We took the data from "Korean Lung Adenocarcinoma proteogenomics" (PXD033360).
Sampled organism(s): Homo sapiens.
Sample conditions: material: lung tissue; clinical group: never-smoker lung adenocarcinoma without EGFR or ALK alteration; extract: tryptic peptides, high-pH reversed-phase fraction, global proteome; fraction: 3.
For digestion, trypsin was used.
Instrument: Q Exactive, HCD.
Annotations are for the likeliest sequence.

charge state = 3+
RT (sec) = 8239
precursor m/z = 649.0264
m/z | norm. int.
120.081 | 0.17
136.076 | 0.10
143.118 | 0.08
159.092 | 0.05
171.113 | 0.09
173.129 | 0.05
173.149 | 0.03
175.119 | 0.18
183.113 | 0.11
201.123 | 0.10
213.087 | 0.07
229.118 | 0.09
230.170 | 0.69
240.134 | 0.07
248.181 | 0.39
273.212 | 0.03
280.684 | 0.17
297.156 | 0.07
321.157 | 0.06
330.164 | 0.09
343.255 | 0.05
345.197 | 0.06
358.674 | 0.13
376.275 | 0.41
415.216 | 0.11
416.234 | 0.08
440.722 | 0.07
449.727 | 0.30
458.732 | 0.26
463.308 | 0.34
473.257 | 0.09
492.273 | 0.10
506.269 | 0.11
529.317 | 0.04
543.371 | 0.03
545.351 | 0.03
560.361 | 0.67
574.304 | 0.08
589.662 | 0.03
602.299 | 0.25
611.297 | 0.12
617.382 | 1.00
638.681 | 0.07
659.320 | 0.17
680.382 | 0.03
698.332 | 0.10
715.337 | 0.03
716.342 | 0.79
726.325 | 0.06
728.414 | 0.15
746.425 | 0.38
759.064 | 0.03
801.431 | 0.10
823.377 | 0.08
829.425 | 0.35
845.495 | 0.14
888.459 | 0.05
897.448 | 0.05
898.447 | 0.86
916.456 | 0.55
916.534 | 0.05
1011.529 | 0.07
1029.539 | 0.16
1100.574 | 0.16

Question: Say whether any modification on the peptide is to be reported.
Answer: Yes. Present: a TMT 6/10/11-plex tag on the N-terminus and a TMT 6/10/11-plex tag on K16.

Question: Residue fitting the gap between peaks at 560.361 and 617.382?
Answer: The two peaks differ by 57.021; this matches glycine (G), residue mass 57.021.

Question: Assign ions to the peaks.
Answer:
- 143.118: int. GL-CO
- 171.113: int. GL
- 173.129: int. LS-CO
- 183.113: int. LS-H2O
- 201.123: int. LS
- 229.118: int. VE
- 230.170: intact tag
- 280.684: y3^2
- 345.197: b1
- 376.275: y1
- 416.234: b2
- 463.308: y2
- 473.257: b3
- 560.361: y3
- 574.304: a4
- 602.299: b4
- 617.382: y4
- 659.320: b5
- 698.332: b6-H2O
- 716.342: b6
- 728.414: y5-H2O
- 746.425: y5
- 801.431: a7
- 829.425: b7
- 845.495: y6
- 888.459: a8
- 898.447: b8-H2O
- 916.456: b8
- 916.534: y7
- 1011.529: b9-H2O
- 1029.539: b9
- 1100.574: b10

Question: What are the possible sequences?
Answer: [TMT6plex]-DAGEGGLSLAVEGPSK[TMT6plex] 99%

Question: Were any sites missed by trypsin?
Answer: Missed cleavages: none.

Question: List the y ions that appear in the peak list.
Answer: y1, y2, y3, y4, y5, y6 and y7.

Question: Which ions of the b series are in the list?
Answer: b1, b2, b3, b4, b5, b6, b7, b8, b9 and b10.

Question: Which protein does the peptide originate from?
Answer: Filamin-C (FLNC, Q14315), residues 1886 to 1901.